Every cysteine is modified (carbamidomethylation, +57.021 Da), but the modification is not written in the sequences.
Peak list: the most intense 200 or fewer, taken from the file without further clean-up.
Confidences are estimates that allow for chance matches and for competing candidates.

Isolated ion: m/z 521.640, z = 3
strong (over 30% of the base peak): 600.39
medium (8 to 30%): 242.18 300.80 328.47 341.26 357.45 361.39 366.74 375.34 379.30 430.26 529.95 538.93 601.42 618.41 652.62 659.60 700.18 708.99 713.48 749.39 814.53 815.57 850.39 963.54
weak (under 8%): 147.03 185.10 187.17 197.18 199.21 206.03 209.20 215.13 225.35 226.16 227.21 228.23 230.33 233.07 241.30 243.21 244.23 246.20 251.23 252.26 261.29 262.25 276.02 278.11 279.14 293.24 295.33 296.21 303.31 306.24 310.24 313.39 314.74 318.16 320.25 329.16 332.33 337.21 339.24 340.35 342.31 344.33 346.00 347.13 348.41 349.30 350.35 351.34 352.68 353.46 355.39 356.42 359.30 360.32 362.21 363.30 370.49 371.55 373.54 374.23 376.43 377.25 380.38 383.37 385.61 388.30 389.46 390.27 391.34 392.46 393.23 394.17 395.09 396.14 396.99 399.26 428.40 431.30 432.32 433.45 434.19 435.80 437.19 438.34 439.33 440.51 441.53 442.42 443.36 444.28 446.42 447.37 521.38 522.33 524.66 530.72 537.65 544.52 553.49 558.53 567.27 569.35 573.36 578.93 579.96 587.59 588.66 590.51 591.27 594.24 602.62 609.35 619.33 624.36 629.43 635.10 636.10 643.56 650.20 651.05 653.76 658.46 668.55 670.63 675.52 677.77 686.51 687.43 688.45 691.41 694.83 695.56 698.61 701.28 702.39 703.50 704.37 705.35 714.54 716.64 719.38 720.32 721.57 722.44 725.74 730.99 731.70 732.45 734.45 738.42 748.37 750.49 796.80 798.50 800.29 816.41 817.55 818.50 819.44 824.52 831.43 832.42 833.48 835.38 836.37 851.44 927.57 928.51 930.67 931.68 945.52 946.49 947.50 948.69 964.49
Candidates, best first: {"LKDNFMTLLGAIVK": "99%"}
Modified residues: none | Calculated monoisotopic mass: 1561.8902 Da | Backbone bonds with an ion: 10 of 13 | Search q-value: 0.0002 | Precursor neutral mass: 1561.898 Da | Order not shown by the fragments: L1-K2, D3-F5
Fragment ions:
246.20	y2
359.30	y3
430.26	y4
600.39	y6
713.48	y7
357.45	y7 2+
814.53	y8
242.18	b2
618.41	b5
749.39	b6
375.34	b6 2+
850.39	b7
963.54	b8
538.93	b9 2+
659.60	b12 2+
708.99	b13 2+
341.26	y3-H2O
529.95	b9-H2O 2+
329.16	a3
300.80	y6 2+ or b5-H2O 2+
601.42	y6 M+1
619.33	b5 M+1
714.54	y7 M+1
750.49	b6 M+1
815.57	y8 M+1
851.44	b7 M+1
964.49	b8 M+1

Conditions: enzyme=trypsin. Fragmentation was done with CID. Fragment m/z values are accurate only to about 0.5.